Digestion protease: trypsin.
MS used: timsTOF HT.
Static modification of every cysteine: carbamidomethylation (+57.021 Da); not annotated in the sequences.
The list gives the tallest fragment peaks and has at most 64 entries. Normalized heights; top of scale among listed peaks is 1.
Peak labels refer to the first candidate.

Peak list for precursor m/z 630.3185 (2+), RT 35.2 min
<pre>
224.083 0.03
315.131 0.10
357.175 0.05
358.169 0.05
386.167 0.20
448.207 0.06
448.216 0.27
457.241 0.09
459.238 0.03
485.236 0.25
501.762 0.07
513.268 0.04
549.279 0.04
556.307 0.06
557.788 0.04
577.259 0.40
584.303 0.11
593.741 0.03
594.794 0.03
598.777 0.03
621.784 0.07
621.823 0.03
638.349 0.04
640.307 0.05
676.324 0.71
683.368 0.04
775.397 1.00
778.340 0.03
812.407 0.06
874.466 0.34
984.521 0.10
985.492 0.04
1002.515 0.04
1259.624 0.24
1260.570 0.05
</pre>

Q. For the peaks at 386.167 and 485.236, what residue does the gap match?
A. With a residue mass of 99.068, valine (V) matches the gap of 99.069.

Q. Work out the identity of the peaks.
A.
448.216 → y4
577.259 → y5
676.324 → y6
775.397 → y7
874.466 → y8
1002.515 → y9
501.762 → y9^2+
594.794 → y11^2+
386.167 → b4
485.236 → b5
584.303 → b6
683.368 → b7
812.407 → b8
984.521 → y9-H2O
985.492 → y9-NH3
358.169 → a4
457.241 → a5
556.307 → a6
1259.624 → p
315.131 → internal GEQ
357.175 → internal EQV

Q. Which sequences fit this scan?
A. AGEQVVVEGTDR
How sure: 99%

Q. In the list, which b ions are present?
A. b4, b5, b6, b7 and b8.

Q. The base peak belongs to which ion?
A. Assignment for m/z 775.397: y7, i.e. the last 7 residues (VVEGTDR), charge 1+.